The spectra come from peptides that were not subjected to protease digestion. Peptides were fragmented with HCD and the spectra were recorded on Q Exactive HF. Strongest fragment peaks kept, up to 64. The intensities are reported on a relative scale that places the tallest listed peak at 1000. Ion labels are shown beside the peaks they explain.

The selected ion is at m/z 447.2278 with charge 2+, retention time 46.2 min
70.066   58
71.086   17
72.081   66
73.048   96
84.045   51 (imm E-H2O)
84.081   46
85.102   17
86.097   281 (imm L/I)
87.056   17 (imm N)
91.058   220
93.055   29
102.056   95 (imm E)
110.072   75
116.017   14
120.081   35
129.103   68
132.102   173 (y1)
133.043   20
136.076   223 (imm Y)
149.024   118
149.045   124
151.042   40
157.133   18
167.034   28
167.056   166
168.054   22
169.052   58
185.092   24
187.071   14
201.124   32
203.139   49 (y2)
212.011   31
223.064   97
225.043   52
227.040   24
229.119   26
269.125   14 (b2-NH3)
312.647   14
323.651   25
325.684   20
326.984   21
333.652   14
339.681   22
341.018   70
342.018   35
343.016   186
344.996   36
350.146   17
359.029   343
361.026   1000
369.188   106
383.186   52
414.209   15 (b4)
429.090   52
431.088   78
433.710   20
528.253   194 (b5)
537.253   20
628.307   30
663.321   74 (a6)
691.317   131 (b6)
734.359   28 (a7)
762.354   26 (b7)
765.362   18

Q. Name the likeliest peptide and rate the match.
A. REGANYAL, good